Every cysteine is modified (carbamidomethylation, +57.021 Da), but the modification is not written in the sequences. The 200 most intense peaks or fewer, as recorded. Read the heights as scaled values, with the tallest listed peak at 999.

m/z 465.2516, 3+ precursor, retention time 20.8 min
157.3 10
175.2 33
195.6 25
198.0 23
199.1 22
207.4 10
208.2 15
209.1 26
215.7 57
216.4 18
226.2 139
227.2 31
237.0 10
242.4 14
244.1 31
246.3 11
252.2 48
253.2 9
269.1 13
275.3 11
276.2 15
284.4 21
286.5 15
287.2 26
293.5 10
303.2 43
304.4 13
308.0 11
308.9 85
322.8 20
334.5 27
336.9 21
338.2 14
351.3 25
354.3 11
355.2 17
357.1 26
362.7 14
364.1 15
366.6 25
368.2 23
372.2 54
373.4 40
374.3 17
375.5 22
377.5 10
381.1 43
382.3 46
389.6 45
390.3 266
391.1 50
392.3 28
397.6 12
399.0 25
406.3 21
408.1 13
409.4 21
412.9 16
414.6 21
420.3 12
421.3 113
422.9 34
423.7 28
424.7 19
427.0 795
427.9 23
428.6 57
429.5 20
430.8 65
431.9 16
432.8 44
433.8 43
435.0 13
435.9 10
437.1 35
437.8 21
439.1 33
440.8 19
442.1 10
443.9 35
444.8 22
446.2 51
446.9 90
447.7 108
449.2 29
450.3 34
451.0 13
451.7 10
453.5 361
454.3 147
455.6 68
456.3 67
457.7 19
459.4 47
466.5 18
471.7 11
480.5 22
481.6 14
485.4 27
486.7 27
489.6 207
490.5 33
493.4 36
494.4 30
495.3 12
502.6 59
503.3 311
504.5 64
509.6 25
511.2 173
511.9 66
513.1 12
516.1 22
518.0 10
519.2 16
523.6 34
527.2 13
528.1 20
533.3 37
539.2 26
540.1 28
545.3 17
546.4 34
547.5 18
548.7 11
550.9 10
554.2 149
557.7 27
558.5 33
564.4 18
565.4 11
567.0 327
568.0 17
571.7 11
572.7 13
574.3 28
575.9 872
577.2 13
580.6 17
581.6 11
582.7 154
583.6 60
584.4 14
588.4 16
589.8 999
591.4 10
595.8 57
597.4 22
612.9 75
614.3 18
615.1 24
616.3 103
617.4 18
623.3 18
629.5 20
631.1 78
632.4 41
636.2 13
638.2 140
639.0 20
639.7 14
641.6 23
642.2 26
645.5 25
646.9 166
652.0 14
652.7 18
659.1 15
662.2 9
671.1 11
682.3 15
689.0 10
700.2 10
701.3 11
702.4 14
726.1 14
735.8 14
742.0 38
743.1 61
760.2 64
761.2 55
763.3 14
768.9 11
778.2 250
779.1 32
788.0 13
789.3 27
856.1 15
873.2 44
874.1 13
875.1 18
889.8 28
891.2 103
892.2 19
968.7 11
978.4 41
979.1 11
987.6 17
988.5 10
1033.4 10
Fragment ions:
303.2,y2 +KR
390.3,y3 +S
503.3,y4 +L
616.3,y5 +L
308.9,y5(2+)
511.2,y9(2+)
575.9,y10(2+) +E
427.0,y11(3+) +K
631.1,b6
778.2,b7 +F
891.2,b8 +L
567.0,y10-H2O(2+)
226.2,b2-H2O
391.1,y3 13C
504.5,y4 13C
617.4,y5 13C
779.1,b7 13C
892.2,b8 13C
Top hit: DKENGSFLLSKR
P(correct): 0.99
Theoretical neutral mass: 1392.7361 Da
Precursor error: -2.3 ppm
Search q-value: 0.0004
Neutral mass: 1392.733 Da

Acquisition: The analysed material came from Trichococcus patagoniensis. Experimental condition: strain: DSM 18806T; material: cells; treatment: growth at 30 °C; extract: French press lysate, in-gel tryptic digest; fraction: gel slice b. For digestion, trypsin was used. MS/MS on LTQ Orbitrap, fragmentation by CID. Fragment m/z values are accurate only to about 0.5.